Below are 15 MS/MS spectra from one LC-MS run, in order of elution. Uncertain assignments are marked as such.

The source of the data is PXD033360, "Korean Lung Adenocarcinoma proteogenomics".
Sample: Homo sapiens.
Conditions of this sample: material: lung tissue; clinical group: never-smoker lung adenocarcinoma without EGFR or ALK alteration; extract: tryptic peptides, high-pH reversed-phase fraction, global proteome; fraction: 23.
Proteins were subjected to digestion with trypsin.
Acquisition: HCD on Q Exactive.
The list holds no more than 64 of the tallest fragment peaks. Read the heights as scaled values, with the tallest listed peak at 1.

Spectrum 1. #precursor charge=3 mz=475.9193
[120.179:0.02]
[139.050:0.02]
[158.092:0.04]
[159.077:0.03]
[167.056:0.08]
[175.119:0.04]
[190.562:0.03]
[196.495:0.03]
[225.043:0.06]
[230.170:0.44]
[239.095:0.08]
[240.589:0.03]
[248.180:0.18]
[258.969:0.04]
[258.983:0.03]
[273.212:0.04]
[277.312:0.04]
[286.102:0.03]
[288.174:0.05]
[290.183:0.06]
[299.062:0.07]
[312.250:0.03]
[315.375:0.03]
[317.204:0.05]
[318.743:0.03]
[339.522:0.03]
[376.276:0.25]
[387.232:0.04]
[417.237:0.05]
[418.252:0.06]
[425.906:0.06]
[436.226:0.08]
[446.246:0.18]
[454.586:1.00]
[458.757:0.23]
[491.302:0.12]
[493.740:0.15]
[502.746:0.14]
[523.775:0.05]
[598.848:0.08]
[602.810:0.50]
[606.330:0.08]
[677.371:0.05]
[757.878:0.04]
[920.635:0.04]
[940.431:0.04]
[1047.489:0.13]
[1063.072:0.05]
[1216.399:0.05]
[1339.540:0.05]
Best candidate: (tmt)-SEM(ox)RADDK(tmt), probability 95%
Calculated mass: 1424.7335 Da | Precursor mass error: +1.8 ppm | Measured neutral mass: 1424.736 Da
Matched peaks: {"tag ion": 230.17, "b1": 317.20, "y1": 376.28, "y5²⁺": 417.24, "a2": 418.25, "b2": 446.25, "p-CH4SO³⁺": 454.59, "y2": 491.30, "y3": 606.33, "y4": 677.37}

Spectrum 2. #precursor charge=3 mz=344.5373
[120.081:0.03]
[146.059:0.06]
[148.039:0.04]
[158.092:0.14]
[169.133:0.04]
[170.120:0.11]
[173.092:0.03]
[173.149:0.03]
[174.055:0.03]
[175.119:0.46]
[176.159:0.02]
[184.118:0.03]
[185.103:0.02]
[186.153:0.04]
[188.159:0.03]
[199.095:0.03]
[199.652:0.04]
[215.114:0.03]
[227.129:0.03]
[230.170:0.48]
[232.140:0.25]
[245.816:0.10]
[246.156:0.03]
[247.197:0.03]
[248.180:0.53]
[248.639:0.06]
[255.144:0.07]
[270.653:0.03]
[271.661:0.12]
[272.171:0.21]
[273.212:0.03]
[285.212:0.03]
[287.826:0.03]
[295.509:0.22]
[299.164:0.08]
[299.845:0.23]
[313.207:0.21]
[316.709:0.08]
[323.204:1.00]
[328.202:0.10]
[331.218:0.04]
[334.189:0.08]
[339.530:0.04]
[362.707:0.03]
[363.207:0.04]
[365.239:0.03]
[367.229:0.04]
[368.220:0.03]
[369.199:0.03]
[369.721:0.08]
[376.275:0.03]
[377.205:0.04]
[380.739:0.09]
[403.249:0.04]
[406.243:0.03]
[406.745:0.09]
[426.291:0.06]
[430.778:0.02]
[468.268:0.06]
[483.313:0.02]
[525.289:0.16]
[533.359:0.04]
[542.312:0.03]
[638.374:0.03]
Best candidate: (tmt)-M(ox)LGGRPR, probability 60%; else other, probability 40%
Measured neutral mass: 1030.590 Da
Matched peaks: {"y1-NH3": 158.09, "y1": 175.12, "tag ion": 230.17, "y2-NH3": 255.14, "y5²⁺": 271.66, "y2": 272.17, "p-CH4SO³⁺": 323.20, "y6²⁺": 328.20, "b1": 377.21, "b2-CH4SO": 426.29, "y4-NH3": 468.27, "b3-CH4SO": 483.31, "y5-NH3": 525.29, "y5": 542.31, "y6-NH3": 638.37}

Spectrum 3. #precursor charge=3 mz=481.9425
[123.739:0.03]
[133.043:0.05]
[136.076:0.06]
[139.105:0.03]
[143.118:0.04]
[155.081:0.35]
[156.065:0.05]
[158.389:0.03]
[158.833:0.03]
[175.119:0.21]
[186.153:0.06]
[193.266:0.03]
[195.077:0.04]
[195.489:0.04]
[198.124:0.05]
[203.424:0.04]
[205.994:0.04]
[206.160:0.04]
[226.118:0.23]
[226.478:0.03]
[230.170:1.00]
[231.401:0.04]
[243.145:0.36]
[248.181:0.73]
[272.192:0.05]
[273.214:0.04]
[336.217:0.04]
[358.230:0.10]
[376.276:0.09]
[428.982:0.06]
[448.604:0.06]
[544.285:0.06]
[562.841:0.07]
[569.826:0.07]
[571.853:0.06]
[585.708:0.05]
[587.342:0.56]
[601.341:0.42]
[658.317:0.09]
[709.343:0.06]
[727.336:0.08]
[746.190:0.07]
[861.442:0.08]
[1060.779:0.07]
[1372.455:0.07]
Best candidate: no reliable match
Measured neutral mass: 1442.806 Da

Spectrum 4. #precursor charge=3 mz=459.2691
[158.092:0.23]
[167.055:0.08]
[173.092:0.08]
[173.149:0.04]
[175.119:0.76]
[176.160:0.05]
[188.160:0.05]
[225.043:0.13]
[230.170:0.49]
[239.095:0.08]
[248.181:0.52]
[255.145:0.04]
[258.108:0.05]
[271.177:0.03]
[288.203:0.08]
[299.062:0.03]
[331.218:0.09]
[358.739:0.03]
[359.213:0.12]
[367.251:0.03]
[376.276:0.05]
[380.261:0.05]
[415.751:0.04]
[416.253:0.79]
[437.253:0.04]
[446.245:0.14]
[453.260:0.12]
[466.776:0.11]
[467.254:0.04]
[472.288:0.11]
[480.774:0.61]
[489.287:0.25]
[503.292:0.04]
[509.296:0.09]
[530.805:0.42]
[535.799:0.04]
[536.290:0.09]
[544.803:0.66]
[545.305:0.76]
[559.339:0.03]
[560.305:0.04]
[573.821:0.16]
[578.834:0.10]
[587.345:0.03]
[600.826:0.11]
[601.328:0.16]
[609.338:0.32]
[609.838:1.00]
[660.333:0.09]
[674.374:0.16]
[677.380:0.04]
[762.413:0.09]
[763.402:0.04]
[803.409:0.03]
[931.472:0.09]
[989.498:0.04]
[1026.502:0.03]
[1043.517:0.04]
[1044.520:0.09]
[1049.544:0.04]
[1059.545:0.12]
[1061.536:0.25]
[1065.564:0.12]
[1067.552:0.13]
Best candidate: (tmt)-EK(tmt)DEQIR, probability 90%
Calculated mass: 1374.7873 Da | Precursor mass error: -1.3 ppm | Measured neutral mass: 1374.785 Da
Matched peaks: {"y1-NH3": 158.09, "y1": 175.12, "tag ion": 230.17, "int(EQ)": 258.11, "y2-NH3": 271.18, "y2": 288.20, "a1": 331.22, "b2²⁺": 358.74, "b1": 359.21, "b3²⁺": 416.25, "b4²⁺": 480.77, "y6²⁺": 509.30, "b5-H2O²⁺": 535.80, "b5-NH3²⁺": 536.29, "b5²⁺": 544.80, "y4": 545.31, "y5": 660.33}

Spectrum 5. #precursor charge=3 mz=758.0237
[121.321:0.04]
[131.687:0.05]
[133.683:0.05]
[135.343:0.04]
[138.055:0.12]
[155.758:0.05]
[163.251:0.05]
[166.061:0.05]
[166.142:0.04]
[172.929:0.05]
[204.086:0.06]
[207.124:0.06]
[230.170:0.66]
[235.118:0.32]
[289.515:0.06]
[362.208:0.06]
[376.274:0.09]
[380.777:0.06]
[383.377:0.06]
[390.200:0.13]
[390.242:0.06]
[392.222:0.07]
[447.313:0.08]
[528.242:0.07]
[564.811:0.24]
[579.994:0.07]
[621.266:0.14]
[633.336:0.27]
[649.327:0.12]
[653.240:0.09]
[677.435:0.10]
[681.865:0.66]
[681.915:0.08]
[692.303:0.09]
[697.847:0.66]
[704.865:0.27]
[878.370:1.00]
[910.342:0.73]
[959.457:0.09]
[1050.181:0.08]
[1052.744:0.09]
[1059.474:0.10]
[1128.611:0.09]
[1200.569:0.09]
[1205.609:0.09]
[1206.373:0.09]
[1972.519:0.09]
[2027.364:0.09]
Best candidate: unknown
Measured neutral mass: 2271.049 Da

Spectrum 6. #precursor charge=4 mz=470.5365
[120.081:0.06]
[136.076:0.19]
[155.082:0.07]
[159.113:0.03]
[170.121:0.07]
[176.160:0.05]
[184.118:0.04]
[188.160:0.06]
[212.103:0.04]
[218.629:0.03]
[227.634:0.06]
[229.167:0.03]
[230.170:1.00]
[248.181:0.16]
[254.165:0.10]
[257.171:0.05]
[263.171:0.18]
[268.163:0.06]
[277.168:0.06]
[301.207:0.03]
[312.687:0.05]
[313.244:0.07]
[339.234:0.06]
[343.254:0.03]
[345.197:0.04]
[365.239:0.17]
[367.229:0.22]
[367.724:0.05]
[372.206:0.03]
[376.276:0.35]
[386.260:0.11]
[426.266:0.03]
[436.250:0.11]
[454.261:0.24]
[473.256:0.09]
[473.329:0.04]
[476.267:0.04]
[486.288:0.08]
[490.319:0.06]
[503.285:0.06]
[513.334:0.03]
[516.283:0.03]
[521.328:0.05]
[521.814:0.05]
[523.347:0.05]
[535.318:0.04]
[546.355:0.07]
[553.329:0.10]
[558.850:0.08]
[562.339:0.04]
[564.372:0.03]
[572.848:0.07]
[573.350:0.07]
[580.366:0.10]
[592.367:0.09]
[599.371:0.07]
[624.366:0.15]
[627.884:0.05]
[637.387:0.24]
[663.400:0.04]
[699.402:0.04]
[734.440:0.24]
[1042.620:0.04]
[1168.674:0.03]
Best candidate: no confident match
Measured neutral mass: 1878.117 Da

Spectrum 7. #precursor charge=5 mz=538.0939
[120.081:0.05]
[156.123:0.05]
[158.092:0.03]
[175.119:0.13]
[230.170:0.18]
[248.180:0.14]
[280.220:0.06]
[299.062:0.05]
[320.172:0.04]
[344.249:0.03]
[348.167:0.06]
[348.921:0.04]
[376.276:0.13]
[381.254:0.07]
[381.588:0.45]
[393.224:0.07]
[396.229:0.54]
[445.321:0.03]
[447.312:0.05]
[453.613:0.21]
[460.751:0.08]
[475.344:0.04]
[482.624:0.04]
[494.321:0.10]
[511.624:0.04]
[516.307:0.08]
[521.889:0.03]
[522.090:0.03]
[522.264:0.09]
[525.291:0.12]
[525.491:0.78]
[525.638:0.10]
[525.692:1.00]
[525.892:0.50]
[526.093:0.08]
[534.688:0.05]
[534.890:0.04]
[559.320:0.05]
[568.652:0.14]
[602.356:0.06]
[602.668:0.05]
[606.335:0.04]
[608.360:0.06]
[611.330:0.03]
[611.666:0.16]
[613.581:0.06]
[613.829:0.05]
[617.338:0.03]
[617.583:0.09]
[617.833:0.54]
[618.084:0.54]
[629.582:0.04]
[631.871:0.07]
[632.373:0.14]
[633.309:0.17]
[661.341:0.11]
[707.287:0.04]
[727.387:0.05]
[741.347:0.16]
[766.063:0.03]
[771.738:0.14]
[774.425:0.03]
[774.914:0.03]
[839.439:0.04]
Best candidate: unknown
Measured neutral mass: 2685.433 Da

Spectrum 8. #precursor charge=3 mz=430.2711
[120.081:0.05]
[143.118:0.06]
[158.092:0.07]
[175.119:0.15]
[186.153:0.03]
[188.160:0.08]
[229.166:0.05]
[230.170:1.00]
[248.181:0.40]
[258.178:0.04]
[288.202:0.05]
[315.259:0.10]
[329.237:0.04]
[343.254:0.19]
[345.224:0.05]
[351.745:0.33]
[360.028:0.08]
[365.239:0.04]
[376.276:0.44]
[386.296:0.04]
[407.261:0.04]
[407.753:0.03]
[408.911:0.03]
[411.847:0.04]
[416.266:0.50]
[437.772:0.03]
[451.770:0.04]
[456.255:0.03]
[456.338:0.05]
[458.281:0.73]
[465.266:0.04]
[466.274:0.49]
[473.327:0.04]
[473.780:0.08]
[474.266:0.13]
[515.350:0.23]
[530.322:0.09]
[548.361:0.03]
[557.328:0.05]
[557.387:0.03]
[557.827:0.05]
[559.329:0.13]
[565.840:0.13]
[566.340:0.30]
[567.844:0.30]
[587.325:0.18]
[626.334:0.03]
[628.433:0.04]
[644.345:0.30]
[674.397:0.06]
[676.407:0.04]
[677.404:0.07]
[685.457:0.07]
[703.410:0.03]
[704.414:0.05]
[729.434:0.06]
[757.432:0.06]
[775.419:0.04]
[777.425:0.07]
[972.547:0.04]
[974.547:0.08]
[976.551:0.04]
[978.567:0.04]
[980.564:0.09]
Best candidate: (tmt)-LDEGLRK(tmt), probability 90%
Calculated mass: 1287.7916 Da | Precursor mass error: -0.1 ppm | Measured neutral mass: 1287.791 Da
Matched peaks: {"tag ion": 230.17, "y2-NH3²⁺": 258.18, "a1": 315.26, "b1": 343.25, "y4²⁺": 351.75, "y1": 376.28, "y5-H2O²⁺": 407.26, "y5-NH3²⁺": 407.75, "y5²⁺": 416.27, "int(EGLR)": 456.26, "b2": 458.28, "y6-NH3²⁺": 465.27, "y6²⁺": 473.78, "y2-NH3": 515.35, "a3": 559.33, "b3": 587.33, "b4-H2O": 626.33, "y3-NH3": 628.43, "b4": 644.35, "y4-NH3": 685.46, "a5": 729.43, "b5": 757.43}

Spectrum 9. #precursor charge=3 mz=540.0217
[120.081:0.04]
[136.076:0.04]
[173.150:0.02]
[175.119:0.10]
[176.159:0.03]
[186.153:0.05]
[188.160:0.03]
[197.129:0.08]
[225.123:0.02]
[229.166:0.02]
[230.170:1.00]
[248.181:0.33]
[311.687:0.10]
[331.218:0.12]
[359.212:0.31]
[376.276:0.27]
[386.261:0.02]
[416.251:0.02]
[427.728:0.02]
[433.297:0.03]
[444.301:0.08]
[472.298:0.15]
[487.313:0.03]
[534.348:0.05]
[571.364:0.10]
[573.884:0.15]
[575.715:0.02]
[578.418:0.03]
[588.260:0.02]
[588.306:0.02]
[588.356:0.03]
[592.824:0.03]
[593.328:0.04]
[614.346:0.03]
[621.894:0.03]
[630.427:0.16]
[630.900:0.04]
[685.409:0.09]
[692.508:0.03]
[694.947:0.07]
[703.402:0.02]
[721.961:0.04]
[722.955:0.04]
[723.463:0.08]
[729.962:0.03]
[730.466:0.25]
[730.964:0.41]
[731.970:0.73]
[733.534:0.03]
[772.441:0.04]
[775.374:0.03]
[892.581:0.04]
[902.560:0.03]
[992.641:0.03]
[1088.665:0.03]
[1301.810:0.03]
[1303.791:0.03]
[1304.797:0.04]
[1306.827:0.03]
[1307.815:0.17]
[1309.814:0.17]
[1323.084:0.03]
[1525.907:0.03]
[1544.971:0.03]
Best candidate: (tmt)-EIVNSLK(tmt)K(tmt), probability 95%
Calculated mass: 1617.0434 Da | Precursor mass error: -0.1 ppm | Measured neutral mass: 1617.043 Da
Matched peaks: {"tag ion": 230.17, "a1": 331.22, "b1": 359.21, "y1": 376.28, "a2": 444.30, "b2": 472.30, "p-NH3³⁺": 534.35, "b3": 571.36, "y6²⁺": 573.88, "b7²⁺": 621.89, "y7²⁺": 630.43, "b4": 685.41, "y2": 733.53, "b5": 772.44}

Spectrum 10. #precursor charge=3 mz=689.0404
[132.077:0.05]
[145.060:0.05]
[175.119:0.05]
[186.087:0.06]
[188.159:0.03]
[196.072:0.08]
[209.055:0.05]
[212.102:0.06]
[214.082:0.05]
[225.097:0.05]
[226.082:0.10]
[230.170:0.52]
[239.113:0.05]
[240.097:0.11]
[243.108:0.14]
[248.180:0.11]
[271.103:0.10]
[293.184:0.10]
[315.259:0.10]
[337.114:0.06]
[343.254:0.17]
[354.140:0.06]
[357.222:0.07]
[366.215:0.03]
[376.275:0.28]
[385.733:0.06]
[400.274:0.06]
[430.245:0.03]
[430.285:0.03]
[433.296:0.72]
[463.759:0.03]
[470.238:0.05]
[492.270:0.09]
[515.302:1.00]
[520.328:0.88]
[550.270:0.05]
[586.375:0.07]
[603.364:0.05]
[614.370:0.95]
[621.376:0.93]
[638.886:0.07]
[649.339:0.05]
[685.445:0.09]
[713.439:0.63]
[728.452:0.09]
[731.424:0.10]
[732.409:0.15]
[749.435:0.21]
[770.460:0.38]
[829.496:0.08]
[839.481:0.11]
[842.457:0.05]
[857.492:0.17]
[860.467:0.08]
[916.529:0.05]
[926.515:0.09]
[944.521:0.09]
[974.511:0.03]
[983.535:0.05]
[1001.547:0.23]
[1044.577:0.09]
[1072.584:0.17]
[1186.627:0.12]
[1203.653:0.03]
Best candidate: unassigned
Measured neutral mass: 2064.099 Da
Several fragments fit a peptide of similar m/z: (tmt)-IGDVVGSSGANQQTSGK(tmt) (3+, m/z 688.37): y1 376.28, b2 400.27, y2 433.30, b3 515.30, y3 520.33, b4 614.37, y4 621.38, b5 713.44, y5 749.44, b6 770.46, b7 857.49, b8 944.52, b9 1001.55, b10 1072.58, b11 1186.63

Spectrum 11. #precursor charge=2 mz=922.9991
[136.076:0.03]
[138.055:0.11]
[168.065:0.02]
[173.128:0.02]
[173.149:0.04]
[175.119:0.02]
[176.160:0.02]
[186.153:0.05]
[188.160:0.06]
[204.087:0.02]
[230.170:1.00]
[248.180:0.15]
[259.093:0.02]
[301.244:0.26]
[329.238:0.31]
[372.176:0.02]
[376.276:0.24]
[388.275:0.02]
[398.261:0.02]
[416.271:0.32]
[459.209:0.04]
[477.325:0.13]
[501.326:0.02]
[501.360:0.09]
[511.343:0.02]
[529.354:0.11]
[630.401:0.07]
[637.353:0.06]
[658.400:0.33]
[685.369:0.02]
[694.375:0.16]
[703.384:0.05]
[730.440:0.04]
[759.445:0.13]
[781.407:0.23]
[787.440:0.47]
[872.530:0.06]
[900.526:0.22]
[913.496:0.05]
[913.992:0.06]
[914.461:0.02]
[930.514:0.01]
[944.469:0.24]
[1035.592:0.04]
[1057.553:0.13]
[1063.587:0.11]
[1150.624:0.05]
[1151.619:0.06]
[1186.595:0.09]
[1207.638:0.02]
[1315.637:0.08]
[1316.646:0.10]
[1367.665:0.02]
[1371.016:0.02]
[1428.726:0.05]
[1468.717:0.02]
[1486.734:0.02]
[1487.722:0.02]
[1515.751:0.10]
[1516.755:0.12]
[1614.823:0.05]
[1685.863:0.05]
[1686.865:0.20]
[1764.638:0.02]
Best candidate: unassigned
Measured neutral mass: 1843.984 Da

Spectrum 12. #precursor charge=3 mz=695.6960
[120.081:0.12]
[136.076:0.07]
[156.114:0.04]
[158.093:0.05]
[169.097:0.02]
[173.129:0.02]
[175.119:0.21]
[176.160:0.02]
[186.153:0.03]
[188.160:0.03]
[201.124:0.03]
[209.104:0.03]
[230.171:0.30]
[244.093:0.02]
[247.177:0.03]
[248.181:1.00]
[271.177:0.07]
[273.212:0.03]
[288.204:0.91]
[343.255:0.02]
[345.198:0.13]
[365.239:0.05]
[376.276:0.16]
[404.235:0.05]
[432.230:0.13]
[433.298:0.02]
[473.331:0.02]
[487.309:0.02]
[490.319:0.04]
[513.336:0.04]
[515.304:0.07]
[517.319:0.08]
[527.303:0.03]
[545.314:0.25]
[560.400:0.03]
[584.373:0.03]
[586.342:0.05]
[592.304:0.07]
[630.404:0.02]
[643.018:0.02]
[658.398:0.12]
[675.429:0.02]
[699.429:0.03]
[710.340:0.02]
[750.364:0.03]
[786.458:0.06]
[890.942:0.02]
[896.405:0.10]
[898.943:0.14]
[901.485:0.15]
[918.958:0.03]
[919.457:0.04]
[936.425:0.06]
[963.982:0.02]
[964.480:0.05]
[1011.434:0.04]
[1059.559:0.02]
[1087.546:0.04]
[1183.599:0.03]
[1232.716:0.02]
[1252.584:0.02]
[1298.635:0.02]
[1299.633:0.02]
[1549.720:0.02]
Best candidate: unassigned
Measured neutral mass: 2084.066 Da

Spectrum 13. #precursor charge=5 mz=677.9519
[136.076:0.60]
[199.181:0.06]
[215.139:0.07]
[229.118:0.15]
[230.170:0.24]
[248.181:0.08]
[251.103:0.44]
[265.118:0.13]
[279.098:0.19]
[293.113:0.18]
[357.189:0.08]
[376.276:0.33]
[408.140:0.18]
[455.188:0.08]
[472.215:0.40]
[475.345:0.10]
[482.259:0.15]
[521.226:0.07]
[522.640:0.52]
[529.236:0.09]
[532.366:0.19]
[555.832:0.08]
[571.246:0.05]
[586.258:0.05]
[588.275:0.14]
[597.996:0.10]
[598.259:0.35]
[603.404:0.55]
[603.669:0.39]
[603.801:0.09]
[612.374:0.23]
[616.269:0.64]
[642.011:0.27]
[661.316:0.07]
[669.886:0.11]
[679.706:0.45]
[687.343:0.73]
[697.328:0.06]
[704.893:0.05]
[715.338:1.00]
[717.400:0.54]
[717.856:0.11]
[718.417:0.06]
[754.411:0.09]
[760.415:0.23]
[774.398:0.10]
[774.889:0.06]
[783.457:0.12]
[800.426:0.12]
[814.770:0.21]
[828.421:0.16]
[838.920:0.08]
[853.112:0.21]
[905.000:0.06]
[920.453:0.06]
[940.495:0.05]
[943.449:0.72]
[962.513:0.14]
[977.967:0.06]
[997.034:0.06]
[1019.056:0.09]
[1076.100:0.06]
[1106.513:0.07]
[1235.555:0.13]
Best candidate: none found
Measured neutral mass: 3384.723 Da

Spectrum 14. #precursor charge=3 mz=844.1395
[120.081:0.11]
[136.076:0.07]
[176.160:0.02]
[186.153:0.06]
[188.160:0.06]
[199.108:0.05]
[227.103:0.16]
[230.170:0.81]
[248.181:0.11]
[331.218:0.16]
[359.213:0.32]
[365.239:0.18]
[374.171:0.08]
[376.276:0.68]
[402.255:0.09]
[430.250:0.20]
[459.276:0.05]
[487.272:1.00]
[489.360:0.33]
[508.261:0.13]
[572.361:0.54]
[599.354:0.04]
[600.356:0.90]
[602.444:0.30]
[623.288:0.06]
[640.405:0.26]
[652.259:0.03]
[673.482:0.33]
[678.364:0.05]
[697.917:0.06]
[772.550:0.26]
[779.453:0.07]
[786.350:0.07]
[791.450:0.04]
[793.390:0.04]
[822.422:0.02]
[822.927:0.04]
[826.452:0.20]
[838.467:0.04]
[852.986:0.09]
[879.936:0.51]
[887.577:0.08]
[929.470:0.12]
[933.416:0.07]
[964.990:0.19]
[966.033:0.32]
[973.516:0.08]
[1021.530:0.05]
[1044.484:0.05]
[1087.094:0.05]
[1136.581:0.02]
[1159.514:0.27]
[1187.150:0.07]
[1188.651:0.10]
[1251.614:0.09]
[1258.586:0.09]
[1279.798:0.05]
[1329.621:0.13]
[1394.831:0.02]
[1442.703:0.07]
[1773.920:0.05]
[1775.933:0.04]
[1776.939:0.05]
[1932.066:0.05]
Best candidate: no reliable match
Measured neutral mass: 2529.397 Da

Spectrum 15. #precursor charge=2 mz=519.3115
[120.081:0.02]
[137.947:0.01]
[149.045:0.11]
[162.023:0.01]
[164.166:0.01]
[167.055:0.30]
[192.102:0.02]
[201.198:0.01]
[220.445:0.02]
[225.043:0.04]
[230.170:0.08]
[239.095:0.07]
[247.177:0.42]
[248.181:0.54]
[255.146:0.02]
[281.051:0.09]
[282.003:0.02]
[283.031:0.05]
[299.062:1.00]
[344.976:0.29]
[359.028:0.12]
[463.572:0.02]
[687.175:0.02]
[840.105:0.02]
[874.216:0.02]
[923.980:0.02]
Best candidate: unidentified
Measured neutral mass: 1036.608 Da